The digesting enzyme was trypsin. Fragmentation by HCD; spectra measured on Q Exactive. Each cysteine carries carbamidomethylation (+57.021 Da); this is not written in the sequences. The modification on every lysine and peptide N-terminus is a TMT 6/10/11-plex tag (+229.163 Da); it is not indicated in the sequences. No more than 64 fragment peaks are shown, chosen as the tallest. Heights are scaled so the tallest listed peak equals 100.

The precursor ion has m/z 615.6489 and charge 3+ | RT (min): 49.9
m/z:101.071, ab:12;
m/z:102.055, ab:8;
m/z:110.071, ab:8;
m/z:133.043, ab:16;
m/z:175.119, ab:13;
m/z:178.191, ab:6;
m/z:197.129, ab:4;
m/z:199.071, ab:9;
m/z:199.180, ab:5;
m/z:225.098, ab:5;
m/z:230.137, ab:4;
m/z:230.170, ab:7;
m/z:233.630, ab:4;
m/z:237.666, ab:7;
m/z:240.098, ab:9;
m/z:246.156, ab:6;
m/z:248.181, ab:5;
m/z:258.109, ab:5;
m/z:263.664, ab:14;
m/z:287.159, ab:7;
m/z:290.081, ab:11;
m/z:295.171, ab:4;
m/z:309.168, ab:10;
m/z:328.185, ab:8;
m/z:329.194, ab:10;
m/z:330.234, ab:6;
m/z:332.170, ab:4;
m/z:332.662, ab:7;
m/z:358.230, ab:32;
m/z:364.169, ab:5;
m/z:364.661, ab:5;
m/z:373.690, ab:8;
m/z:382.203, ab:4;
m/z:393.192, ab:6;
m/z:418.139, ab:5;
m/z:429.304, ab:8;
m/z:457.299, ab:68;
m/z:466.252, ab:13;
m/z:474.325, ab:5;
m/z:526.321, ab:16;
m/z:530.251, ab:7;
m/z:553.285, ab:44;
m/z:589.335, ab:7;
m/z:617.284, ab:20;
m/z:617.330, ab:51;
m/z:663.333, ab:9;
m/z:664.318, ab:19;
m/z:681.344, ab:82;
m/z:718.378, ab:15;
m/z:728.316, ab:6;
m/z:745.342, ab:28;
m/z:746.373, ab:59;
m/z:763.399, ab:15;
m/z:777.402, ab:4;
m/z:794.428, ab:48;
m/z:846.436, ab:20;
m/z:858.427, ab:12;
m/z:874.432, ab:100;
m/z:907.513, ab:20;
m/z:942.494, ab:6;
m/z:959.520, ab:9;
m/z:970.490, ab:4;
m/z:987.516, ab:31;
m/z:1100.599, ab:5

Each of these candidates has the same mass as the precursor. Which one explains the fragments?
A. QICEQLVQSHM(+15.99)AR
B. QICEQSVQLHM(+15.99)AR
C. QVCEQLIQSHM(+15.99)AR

C
Per candidate, the matched b and y ions number 8 for A, 5 for B and 14 for C.

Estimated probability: 0.99
Matched peaks: y1 at 175.119 | y2 at 246.156 | y3 at 393.192 | y4 at 530.251 | y5 at 617.284 | y6 at 745.342 | y7 at 858.427 | b1 at 358.230 | b2 at 457.299 | b3 at 617.330 | b4 at 746.373 | b5 at 874.432 | b6 at 987.516 | b7 at 1100.599 | y3-CH4SO at 329.194 | y4-CH4SO at 466.252 | y5-CH4SO at 553.285 | y6-CH4SO at 681.344 | y6-NH3 at 728.316 | y6-H2O 2+ at 364.169 | y6-NH3 2+ at 364.661 | y7-CH4SO at 794.428 | y8-CH4SO at 907.513 | b6-NH3 at 970.490 | a1 at 330.234 | a2 at 429.304 | a3 at 589.335 | a4 at 718.378 | a5 at 846.436 | a6 at 959.520 | internal SH at 225.098 | internal EQ-H2O at 240.098 | internal EQ at 258.109 | internal CE at 290.081 | internal CEQ at 418.139 | immonium Q at 101.071 | immonium E at 102.055 | immonium H at 110.071 | immonium C(cam) at 133.043 | tag ion at 230.170